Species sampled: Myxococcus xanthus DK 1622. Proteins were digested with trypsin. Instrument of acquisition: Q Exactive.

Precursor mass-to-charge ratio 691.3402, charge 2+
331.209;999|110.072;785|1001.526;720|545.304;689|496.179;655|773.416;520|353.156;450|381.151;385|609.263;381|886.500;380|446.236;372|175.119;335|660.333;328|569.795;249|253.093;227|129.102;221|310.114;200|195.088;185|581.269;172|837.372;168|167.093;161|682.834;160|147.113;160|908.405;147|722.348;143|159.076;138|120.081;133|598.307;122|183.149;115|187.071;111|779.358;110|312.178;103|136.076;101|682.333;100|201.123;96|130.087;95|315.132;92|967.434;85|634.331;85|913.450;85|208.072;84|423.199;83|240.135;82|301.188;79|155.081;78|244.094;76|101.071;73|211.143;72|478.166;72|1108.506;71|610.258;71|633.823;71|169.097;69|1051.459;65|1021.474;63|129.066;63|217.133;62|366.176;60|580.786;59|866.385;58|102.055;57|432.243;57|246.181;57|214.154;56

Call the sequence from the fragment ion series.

Since the precursor at m/z 691.3402 has charge 2+, its neutral mass is 1380.666 Da.

For the y series, read from the C-terminus and start from water plus a proton (19.018):
y1 175.119: +156.101 = R
y 331.209: +156.090 = a mass that would fit R, or G + V
y 446.236: +115.027 = D
y 545.304: +99.068 = V
y 660.333: +115.029 = D
y 773.416: +113.083 = L/I
y 886.500: +113.084 = L/I
y 1001.526: +115.026 = D
From the end of the y ladder to the whole peptide (MH+): 380.15 = an unresolved gap

From a start of one proton (1.007), the b ions read from the N-terminal end:
b 187.071: +186.064 = a mass that would fit W, or A + D, or E + G
b 244.094: +57.023 = G
b 381.151: +137.057 = H
b 496.179: +115.028 = D
b 609.263: +113.084 = L/I
b 722.348: +113.085 = L/I
b 837.372: +115.024 = D

Sequence with mass gaps: [186.064 Da]GHDLLDVD[156.090 Da]R. I and L are not distinguished.

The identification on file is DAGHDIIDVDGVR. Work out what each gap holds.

186.064: DA, 186.064 by calculation
156.090: GV, 156.090 by calculation
Peptide mass: 1380.663 Da (calculated).

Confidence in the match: near certain, 99%
Peak assignments: 101.071 is AG-CO internal, 110.072 is Imm-H, 129.066 is AG internal, 159.076 is a2, 167.093 is GH-CO internal, 175.119 is y1, 187.071 is b2, 195.088 is GH internal, 244.094 is b3, 253.093 is HD internal, 310.114 is GHD internal, 331.209 is y3, 353.156 is a4, 366.176 is HDI internal, 381.151 is b4, 423.199 is GHDI internal, 446.236 is y4, 478.166 is b5-H2O, 496.179 is b5, 545.304 is y5, 569.795 is y10²⁺, 581.269 is a6, 598.307 is y11²⁺, 609.263 is b6, 633.823 is y12²⁺, 660.333 is y6, 682.333 is parent-H2O²⁺, 682.834 is parent-H2O²⁺ M+1, 722.348 is b7, 773.416 is y7, 837.372 is b8, 886.500 is y8, 1001.526 is y9